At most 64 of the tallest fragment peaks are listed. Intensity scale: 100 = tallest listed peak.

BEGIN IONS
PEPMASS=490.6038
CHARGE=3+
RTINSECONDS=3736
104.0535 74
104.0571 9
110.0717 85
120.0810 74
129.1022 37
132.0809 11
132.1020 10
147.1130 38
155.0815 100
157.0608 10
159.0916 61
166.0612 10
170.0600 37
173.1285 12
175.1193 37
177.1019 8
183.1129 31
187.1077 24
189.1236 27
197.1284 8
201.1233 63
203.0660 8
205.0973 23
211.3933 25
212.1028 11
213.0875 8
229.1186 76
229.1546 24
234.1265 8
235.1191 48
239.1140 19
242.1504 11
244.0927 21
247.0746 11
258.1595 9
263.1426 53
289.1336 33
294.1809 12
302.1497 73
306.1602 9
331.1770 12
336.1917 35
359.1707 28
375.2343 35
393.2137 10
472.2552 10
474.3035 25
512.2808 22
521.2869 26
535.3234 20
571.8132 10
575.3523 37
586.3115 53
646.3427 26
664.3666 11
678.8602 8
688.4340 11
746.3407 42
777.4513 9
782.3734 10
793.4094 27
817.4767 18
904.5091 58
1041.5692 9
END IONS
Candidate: LDVTHSELTVTVR
ID confidence: 99%
Modified residues: none | Chemical formula: C63H108N18O22 | Precursor error: +0.7 ppm | Protein's organism: Homo sapiens | Precursor neutral mass: 1468.790 Da | Specificity: one end was not made by the enzyme
Peak annotations: 110.07 -> imm. H; 229.12 -> b2; 201.12 -> a2; 904.51 -> y8; 175.12 -> y1; 575.35 -> y5; 375.23 -> y3; 521.29 -> y9++; 474.30 -> y4; 512.28 -> y9-H2O++; 817.48 -> y7; 688.43 -> y6; 571.81 -> y10++; 782.37 -> b7; 1041.57 -> y9; 678.86 -> y12++

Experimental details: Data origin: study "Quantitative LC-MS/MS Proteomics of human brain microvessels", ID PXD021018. Biological source: Homo sapiens. The digest was prepared with trypsin. Measured on Q Exactive HF (HCD).